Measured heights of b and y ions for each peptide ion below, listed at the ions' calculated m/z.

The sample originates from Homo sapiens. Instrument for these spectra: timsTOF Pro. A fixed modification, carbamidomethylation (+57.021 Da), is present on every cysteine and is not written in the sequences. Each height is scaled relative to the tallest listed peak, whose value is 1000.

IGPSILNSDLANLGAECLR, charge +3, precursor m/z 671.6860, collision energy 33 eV
829.930=1000 (y15^2+)
705.335=604 (y6)
932.462=586 (y8)
648.313=425 (y5)
818.419=385 (y7)
897.468=167 (b9)

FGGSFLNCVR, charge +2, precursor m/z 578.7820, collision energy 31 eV
808.413=1000 (y6)
548.261=743 (y4)
1009.488=459 (y9)
895.445=410 (y7)
661.345=388 (y5)
349.151=317 (b4)
434.218=235 (y3)
496.219=209 (b5)
952.467=146 (y8)

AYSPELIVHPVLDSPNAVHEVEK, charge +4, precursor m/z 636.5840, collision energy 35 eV
504.266=1000 (y4)
942.005=927 (y17^2+)
811.431=899 (y7)
1063.068=899 (y19^2+)
1224.585=826 (y11)
925.474=798 (y8)
767.399=707 (y14^2+)
1337.670=624 (y12)
1109.559=550 (y10)
740.394=468 (y6)
641.325=376 (y5)

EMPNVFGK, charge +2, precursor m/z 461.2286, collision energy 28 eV
351.203=1000 (y3)
261.090=510 (b2)
204.134=437 (y2)
450.271=340 (y4)
661.367=306 (y6)
564.314=291 (y5)

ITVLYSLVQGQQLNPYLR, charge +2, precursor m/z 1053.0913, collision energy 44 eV
548.319=1000 (y4)
790.471=794 (b7)
1088.585=755 (y9)
451.266=579 (y3)
889.539=510 (b8)
677.387=461 (b6)
775.446=392 (y6)
903.505=245 (y7)

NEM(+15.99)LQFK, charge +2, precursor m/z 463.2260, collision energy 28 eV
811.402=1000 (y6)
294.181=836 (y2)
391.128=760 (b3)
422.240=740 (y3)
682.359=625 (y5)
535.324=240 (y4)

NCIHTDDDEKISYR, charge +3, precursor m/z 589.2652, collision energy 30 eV
275.081=1000 (b2)
338.182=661 (y2)
538.298=661 (y4)
666.393=657 (y5)
570.762=648 (y9^2+)
795.436=602 (y6)
333.700=542 (y5^2+)
425.214=538 (y3)
1140.517=538 (y9)
621.286=525 (y10^2+)
826.373=525 (y13^2+)
525.224=458 (b4)
746.357=428 (y12^2+)
910.463=394 (y7)
689.815=390 (y11^2+)
856.325=381 (b7)
971.352=365 (b8)
626.271=352 (b5)
1100.395=284 (b9)
1241.564=220 (y10)

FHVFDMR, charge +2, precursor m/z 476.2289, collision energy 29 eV
306.159=1000 (y2)
804.382=639 (y6)
667.323=549 (y5)
285.135=474 (b2)
646.298=466 (b5)
568.255=451 (y4)

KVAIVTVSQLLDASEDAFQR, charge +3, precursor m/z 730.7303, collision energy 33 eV
926.567=1000 (b9)
634.385=720 (b12^2+)
1039.651=676 (b10)
1151.533=638 (y10)
1038.449=633 (y9)
511.360=502 (b5)
870.973=483 (b17^2+)
923.422=449 (y8)
520.329=430 (b10^2+)
852.385=416 (y7)
1152.735=382 (b11)
1264.617=382 (y11)
711.476=377 (b7)
636.310=367 (y5)
521.283=319 (y4)
412.292=198 (b4)
612.408=174 (b6)
740.357=174 (y13^2+)
798.508=174 (b8)
835.454=43 (b16^2+)

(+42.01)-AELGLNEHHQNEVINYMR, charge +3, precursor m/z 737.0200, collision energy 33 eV
927.439=1000 (y15^2+)
898.928=859 (y14^2+)
652.314=598 (y10^2+)
842.386=513 (y13^2+)
983.981=513 (y16^2+)
720.844=452 (y11^2+)
1303.621=432 (y10)
870.919=422 (b15^2+)
696.350=367 (y5)
583.266=312 (y4)
795.418=286 (y6)
924.461=286 (y7)
1038.504=206 (y8)
586.278=141 (b10^2+)

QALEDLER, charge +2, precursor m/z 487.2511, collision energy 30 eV
417.246=1000 (y3)
774.399=967 (y6)
304.162=645 (y2)
661.315=542 (y5)
532.273=463 (y4)
845.436=293 (y7)
442.230=231 (b4)

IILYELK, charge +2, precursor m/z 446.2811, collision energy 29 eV
665.387=1000 (y5)
340.259=925 (b3)
389.239=692 (y3)
260.197=436 (y2)
778.471=338 (y6)
552.303=68 (y4)

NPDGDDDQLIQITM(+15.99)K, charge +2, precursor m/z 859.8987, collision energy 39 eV
1324.602=1000 (b12)
327.130=905 (b3)
857.291=886 (b8)
729.232=752 (b7)
1392.667=743 (y12)
862.507=733 (y7)
1220.619=733 (y10)
749.423=695 (y6)
636.339=676 (y5)
508.280=638 (y4)
395.196=628 (y3)
990.565=400 (y8)